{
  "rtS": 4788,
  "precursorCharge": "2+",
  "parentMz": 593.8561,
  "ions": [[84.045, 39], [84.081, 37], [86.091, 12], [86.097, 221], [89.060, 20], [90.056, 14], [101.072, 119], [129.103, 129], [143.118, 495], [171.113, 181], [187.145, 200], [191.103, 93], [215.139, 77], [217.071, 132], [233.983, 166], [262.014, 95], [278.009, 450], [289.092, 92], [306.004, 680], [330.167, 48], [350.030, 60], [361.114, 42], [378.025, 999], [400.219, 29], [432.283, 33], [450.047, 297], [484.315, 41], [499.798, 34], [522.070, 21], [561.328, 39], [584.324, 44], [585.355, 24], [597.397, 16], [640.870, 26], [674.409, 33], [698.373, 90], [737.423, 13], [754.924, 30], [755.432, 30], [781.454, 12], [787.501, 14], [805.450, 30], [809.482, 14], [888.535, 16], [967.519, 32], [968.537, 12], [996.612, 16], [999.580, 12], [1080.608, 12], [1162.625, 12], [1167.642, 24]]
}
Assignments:
m/z 90.056: y1 +A
m/z 191.103: y2 +T
m/z 432.283: y4 +KL
m/z 561.328: y5 +E
m/z 674.409: y6 +L
m/z 787.501: y7 +L
m/z 888.535: y8 +T
m/z 171.113: b2 +GI
m/z 400.219: b4 +QT
m/z 755.432: b7 +LLE
m/z 996.612: b9 +KL
m/z 999.580: y9-NH3
m/z 499.798: y9-H2O++
m/z 737.423: b7-H2O
m/z 143.118: a2
m/z 484.315: int LLEK
m/z 84.045: Imm-E-H2O
m/z 84.081: Imm-K-NH3
m/z 86.097: Imm-L/I
m/z 101.072: Imm-Q
Best candidate: GIQTLLEKLTA
Certainty: 0.99
Other contenders: none in contention
Formula: C53H95N13O17; Theoretical neutral mass: 1185.6969 Da; Precursor error: +0.6 ppm; Cleavages seen: 8 of 10; Source protein: Pumilio homolog 3 (Pum3, Q8BKS9); Residues: 637-647; Protein's organism: Mus musculus

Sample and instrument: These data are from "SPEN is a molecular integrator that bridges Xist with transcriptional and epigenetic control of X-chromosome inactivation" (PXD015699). Sample source (organism): Mus musculus. Recorded for this sample: material: nuclear extract; extract: GFP-trap immunoprecipitate. The protein sample was treated with trypsin for digestion. The measurements used Q Exactive HF-X as the mass spectrometer and HCD for fragmentation.